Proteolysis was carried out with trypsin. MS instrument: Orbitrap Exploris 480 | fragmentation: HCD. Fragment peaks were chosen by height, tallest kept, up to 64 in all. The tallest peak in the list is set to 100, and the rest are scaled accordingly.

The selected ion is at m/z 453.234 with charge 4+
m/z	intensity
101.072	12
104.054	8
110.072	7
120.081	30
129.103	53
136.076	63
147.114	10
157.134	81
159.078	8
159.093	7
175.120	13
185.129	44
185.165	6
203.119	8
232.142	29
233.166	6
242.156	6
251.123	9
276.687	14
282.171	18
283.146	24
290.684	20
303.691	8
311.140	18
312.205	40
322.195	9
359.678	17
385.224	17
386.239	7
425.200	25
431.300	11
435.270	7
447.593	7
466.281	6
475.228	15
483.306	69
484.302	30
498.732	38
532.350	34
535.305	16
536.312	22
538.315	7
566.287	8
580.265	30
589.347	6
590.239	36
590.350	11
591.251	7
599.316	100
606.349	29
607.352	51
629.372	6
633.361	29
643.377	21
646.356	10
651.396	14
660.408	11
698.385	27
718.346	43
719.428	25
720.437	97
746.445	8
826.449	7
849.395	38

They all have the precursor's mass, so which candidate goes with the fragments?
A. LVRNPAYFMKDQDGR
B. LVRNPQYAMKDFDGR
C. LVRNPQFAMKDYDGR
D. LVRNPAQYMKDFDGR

A (LVRNPAYFMKDQDGR). Matched b and y ions stand at 14 for A, 6 for B, 6 for C and 8 for D.

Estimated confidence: near certain, 99%
Assigned peaks: 101.07 = immonium Q | 104.05 = immonium M | 120.08 = immonium F | 136.08 = immonium Y | 175.12 = y1 | 185.17 = a2 | 232.14 = y2 | 242.16 = b4(2+) | 282.17 = b5-NH3(2+) | 290.68 = b5(2+) | 359.68 = y6(2+) | 425.20 = y7(2+) | 466.28 = b4-NH3 | 475.23 = y4 | 483.31 = b4 | 498.73 = y8(2+) | 566.29 = y14(3+) | 580.27 = y9(2+) | 651.40 = b6 | 718.35 = y6 | 849.40 = y7
Looks chimeric with: RIDVDVQTGKVK/3 at m/z 453.27, with 147.11 = y1 | 385.22 = b3 | 431.30 = y4 | 532.35 = y5 | 599.32 = b5 | 660.41 = y6 | 698.39 = b6 | 826.45 = b7